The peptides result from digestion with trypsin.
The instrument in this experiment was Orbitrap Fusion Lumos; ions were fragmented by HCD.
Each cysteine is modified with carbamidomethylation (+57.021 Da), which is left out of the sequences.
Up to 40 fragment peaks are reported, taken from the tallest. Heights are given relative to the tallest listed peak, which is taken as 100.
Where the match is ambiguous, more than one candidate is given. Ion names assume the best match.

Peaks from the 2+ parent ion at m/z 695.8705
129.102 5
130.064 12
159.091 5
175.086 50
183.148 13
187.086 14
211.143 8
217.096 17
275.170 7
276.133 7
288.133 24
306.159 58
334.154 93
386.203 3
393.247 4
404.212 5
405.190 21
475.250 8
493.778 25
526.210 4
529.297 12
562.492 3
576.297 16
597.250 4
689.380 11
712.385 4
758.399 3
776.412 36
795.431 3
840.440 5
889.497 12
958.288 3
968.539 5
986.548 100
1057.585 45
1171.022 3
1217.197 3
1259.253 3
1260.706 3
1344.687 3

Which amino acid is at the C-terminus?
Lysine, K.

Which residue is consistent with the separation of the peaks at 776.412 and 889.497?
Delta = 113.085; match: leucine or isoleucine (L/I) (residue mass 113.084).

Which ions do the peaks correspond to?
{"275.170": "y2 +QK", "404.212": "y3 +E", "475.250": "y4 +A", "576.297": "y5 +T", "689.380": "y6 +L", "776.412": "y7 +S", "889.497": "y8 +L", "986.548": "y9 +P", "493.778": "y9(2+)", "1057.585": "y10 +A", "529.297": "y10(2+)", "334.154": "b2 +FW", "405.190": "b3 +A", "129.102": "y1-H2O", "386.203": "y3-H2O", "758.399": "y7-H2O", "968.539": "y9-H2O", "306.159": "a2", "183.148": "internal PL-CO", "211.143": "internal PL", "159.091": "imm. W"}

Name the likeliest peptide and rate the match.
1. FWAPLSLTAEQK (99%)

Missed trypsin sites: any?
No, none.

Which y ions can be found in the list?
y2, y3, y4, y5, y6, y7, y8, y9 and y10.

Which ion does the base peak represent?
Peak at m/z 986.548, assigned y9: the last 9 residues (PLSLTAEQK), charge 1+.